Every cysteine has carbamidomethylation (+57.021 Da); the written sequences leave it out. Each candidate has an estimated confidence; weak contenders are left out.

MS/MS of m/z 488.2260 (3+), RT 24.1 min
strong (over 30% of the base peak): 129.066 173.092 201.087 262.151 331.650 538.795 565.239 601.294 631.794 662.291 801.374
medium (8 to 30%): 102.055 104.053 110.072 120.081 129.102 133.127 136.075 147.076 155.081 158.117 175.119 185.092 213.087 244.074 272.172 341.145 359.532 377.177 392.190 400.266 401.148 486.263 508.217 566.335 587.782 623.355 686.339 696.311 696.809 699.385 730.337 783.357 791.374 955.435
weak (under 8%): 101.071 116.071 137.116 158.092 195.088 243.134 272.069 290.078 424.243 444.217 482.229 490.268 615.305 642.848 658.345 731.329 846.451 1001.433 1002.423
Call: AESRLEDPGMDSR (confident, 99%)
Precursor mass error: +3.0 ppm | Share of listed intensity explained: 64% | Cleavages seen: 10 of 12 | From protein: Ras-related protein Rab-44 (RAB44, Q7Z6P3) | Protein positions: 797-809 | Species: Homo sapiens | Order not fixed by the main ion series: S3-R4, L5-E6
Fragment assignments: 801.374 b7, 262.151 y2, 662.291 y6, 565.239 y5, 331.650 y6^2, 173.092 a2, 631.794 y11^2, 201.087 b2, 102.055 imm. E, 377.177 y3, 508.217 y4, 175.119 y1, 155.081 internal PG, 955.435 b9, 104.053 imm. M, 686.339 b6, 696.809 y12^2 isotope, 213.087 internal DP, 401.148 internal DPGM, 486.263 internal ESRL, 783.357 b7-18, 185.092 internal DP-28, 696.311 y12^2, 1001.433 y9-18, 243.134 internal LE, 1002.423 y9-17, 158.092 y1-17, 444.217 b4

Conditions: Species of origin: Homo sapiens. Conditions of this sample: extract: whole proteome; method: triplex SILAC (light/medium/heavy), basic reversed-phase fractionation, Q Exactive; silac mix: light lenalidomide 1 uM, medium lenalidomide 10 uM, heavy DMSO; fraction: 05. The digest was prepared with trypsin. Fragmentation mode: HCD.